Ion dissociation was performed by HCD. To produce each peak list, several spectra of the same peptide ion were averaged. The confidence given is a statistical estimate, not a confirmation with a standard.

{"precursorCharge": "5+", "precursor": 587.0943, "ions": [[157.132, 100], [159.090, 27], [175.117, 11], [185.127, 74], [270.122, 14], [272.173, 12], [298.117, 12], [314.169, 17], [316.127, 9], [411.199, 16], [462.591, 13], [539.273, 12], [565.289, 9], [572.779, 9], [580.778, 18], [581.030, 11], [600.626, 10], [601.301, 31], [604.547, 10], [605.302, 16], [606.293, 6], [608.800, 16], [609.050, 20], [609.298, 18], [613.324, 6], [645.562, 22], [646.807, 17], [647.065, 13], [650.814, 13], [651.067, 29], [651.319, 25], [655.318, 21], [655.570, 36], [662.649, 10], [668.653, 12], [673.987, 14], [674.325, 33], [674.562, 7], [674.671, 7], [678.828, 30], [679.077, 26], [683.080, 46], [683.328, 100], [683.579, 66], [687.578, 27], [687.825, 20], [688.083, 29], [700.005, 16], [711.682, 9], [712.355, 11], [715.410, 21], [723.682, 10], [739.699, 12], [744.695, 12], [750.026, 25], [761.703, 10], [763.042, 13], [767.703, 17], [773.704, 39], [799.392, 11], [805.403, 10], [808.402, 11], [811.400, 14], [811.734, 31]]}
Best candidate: ALEWLADIW[+15.9949]W[+15.9949]DDKKHYNPSLKDR [90%]
Molecular formula: C135H195N35O39
Theoretical neutral mass: 2930.4351 Da
Explained intensity: 35%
Peaks accounted for: 157.132 (a2) | 159.090 (imm W) | 175.117 (y1) | 185.127 (b2) | 314.169 (b3) | 462.591 (y11^3) | 539.273 (y13^3) | 565.289 (y9^2) | 613.324 (b5) | 673.987 (y15^3) | 674.325 (y15^3 13C) | 674.671 (y15^3 13C2) | 711.682 (y16^3) | 715.410 (y6) | 750.026 (y17^3) | 773.704 (y18^3) | 799.392 (b7) | 808.402 (y13^2) | 811.400 (y19^3) | 811.734 (y19^3 13C)